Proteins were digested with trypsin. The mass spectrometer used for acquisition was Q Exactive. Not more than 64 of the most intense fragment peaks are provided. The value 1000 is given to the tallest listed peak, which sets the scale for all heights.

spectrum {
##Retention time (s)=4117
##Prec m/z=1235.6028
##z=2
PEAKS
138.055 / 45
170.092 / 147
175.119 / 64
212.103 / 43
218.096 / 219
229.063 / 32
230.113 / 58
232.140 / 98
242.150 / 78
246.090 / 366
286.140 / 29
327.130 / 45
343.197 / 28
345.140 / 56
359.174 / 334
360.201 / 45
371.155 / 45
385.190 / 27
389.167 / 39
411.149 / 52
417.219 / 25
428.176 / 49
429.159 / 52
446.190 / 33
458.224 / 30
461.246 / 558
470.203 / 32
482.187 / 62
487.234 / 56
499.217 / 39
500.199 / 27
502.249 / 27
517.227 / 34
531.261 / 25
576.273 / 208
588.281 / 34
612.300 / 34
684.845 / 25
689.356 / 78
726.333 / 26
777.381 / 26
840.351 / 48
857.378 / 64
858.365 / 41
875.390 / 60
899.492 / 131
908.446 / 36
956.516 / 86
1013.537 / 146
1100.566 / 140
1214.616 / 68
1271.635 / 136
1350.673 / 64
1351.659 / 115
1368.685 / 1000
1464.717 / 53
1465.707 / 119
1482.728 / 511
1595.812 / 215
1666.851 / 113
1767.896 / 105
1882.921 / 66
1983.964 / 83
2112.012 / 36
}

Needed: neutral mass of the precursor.
It comes to 2469.191 Da, via (m/z − 1.00728) × 2.

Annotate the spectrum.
{"y14+": 1368.685, "y4+": 461.246, "y15+": 1482.728, "b2+": 246.090, "b3+": 359.174, "a2+": 218.096, "y16+": 1595.812, "y5+": 576.273, "y10+": 1013.537, "y11+": 1100.566, "y13+": 1271.635, "y8+": 899.492, "y15-NH3+": 1465.707, "y14-NH3+": 1351.659, "y17+": 1666.851, "y18+": 1767.896, "y2+": 232.140, "y9+": 956.516, "y20+": 1983.964, "y6+": 689.356, "internal IQ": 242.150, "y12+": 1214.616, "y19+": 1882.921, "y1+": 175.119, "y14-H2O+": 1350.673, "b8-H2O+": 857.378, "b8+": 875.390, "internal QT": 230.113, "internal QTD": 345.140, "b4+": 487.234, "y15-H2O+": 1464.717, "y3+": 360.201, "internal QTD-H2O": 327.130, "internal NP": 212.103, "b8-NH3+": 858.365, "internal TDTA": 389.167, "y21+": 2112.012, "b5+": 588.281, "internal QTDT": 446.190, "b4-NH3+": 470.203, "b2-NH3+": 229.063, "internal IQTD": 458.224, "internal IQT": 343.197, "y14++": 684.845}

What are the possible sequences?
NMIQTDTAINPGNSGGPLLDTQGR
Certainty: 99%
Other contenders: none in contention

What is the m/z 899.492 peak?
The ion y8+ gives the peak at m/z 899.492; it corresponds to the last 8 residues (PLLDTQGR), charge 1+.

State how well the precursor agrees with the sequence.
The error is -0.3 ppm, given a calculated m/z of 1235.6032.